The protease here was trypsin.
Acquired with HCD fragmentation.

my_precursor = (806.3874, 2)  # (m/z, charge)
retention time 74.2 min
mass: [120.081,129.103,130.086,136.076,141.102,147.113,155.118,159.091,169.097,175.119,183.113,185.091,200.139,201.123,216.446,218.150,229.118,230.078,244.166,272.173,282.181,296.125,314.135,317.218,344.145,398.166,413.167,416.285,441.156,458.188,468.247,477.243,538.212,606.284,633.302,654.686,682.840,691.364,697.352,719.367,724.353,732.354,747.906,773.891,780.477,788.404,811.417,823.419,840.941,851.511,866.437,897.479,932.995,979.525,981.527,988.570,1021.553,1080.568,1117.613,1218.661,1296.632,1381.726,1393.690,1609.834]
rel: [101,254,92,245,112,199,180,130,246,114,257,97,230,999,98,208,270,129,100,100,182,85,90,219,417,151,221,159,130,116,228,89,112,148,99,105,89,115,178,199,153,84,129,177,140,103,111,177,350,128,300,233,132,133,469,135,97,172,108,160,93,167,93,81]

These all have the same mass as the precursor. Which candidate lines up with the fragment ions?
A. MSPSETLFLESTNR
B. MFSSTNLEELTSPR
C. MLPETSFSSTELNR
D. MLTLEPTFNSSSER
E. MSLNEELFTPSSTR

Which one? A, MSPSETLFLESTNR.

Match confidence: 0.99
Peak assignments:
- 175.119: y(1) +R
- 477.243: y(4) +STN
- 606.284: y(5) +E
- 719.367: y(6) +L
- 866.437: y(7) +F
- 979.525: y(8) +L
- 1080.568: y(9) +T
- 1296.632: y(11) +SE
- 1393.690: y(12) +P
- 697.352: y(12)^2+
- 732.354: y(13)-NH3^2+
- 120.081: imm. F